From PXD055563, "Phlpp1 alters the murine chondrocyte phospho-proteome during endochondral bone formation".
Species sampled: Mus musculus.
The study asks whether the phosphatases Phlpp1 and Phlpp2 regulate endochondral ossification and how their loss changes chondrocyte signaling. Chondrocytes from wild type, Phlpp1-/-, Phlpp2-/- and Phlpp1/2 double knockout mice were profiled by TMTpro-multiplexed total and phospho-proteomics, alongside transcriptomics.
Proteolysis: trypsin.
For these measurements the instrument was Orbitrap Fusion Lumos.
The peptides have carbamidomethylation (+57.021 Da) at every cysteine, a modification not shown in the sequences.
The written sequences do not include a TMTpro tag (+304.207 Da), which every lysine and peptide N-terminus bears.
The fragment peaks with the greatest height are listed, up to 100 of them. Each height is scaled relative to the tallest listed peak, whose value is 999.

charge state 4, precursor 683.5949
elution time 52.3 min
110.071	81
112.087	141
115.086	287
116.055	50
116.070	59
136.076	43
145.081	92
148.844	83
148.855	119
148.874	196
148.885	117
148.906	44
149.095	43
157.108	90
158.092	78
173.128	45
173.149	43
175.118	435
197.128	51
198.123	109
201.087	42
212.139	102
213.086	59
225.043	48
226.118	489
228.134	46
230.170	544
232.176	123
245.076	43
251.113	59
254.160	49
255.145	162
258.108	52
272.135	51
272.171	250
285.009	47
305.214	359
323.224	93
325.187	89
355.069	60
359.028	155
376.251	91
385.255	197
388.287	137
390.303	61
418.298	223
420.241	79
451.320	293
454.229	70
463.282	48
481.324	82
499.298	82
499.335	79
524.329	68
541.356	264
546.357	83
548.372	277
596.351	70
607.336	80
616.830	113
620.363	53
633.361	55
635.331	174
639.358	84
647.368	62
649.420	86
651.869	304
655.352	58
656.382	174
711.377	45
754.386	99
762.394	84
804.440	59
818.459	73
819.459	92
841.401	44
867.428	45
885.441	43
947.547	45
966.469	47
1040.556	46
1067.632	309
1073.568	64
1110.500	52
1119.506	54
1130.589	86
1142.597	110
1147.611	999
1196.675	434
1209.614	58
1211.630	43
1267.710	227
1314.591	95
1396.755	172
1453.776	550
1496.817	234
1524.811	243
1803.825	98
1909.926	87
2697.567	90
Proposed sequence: LGGDDEERESSLRPDDDRIPR [90%]
Formula: C105[13C]7H184N34[15N]2O43; Bond coverage: 8 of 20; Protein's organism: Mus musculus
Peak identities:
immonium R-NH3: 112.087
y1-H2O: 157.108
y1-NH3: 158.092
y1: 175.118
y2-H2O: 254.160
y2-NH3: 255.145
y2: 272.171
intact tag: 305.214
y3: 385.255
a1: 390.303
b1: 418.298
y4-NH3: 524.329
y4: 541.356
y5-NH3: 639.358
b4: 647.368
y5: 656.382
y6-NH3: 754.386
b5: 762.394
y8-NH3: 966.469